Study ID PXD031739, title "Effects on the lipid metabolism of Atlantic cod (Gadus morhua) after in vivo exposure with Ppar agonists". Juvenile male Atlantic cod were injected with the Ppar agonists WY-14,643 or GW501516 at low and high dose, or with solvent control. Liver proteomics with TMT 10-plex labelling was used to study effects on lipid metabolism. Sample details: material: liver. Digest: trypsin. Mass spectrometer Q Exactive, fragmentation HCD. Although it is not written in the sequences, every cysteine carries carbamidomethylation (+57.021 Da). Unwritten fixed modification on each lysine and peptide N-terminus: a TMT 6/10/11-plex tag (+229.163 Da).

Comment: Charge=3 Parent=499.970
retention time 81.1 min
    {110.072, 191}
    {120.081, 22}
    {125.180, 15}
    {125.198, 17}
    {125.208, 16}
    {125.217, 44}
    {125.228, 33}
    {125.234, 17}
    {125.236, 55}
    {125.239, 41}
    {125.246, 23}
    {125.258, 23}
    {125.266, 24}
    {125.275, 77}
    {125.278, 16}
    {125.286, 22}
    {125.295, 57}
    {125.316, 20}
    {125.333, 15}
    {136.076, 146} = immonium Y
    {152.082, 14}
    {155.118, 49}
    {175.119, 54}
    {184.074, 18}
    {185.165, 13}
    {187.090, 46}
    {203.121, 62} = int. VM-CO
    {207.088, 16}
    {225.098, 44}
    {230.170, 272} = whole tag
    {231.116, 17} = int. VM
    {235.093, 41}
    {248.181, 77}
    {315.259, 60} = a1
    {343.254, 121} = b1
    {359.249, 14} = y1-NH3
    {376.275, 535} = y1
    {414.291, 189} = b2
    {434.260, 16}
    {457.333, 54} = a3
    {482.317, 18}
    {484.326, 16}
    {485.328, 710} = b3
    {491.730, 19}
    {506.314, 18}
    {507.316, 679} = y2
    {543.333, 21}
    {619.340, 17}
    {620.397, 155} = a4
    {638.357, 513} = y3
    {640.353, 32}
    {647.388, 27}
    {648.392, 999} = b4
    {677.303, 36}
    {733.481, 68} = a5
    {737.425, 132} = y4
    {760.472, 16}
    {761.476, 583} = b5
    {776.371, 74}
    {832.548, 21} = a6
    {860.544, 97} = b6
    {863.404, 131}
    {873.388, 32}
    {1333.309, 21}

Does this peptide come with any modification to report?
Nope.

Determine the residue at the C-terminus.
K = lysine.

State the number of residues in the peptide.
9 amino acid residues.

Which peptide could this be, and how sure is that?
IAAYLVMMK
Probability: 0.99

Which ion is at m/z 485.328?
That's b3 at m/z 485.328, in other words the first 3 residues (IAA), charge 1+.

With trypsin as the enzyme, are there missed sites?
No missed cleavages.

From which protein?
Apolipoprotein Bb, tandem duplicate 1 (A0A8C5B269), residues 543 to 551 (other genes whose proteins hold it: 3).